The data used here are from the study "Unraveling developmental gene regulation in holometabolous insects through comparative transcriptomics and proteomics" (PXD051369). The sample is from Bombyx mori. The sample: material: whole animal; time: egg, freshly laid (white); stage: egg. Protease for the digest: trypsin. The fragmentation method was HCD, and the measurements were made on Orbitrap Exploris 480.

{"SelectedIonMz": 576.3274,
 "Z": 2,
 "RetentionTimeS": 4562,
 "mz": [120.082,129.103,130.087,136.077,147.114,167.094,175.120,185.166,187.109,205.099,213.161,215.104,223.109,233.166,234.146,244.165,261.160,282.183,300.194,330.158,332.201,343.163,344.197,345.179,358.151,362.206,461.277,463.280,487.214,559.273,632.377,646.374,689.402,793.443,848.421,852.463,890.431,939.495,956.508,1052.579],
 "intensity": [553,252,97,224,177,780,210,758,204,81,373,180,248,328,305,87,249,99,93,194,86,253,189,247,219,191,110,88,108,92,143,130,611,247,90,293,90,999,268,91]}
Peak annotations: 175.120 [y1 +R] | 632.377 [y6] | 689.402 [y7 +G] | 852.463 [y8 +Y] | 939.495 [y9 +S] | 1052.579 [y10 +L] | 213.161 [b2 +VL] | 300.194 [b3 +S] | 282.183 [b3-H2O] | 185.166 [a2] | 345.179 [internal GSLS] | 136.077 [imm. Y]
Plausible peptides:
- VLSYGGSLSIR, 0.99
Molecular formula: C51H86N14O16; Calculated monoisotopic mass: 1150.6346 Da; Mass error: +4.9 ppm; Bonds covered: 6 of 10; Residues whose order the peaks leave open: G6-I10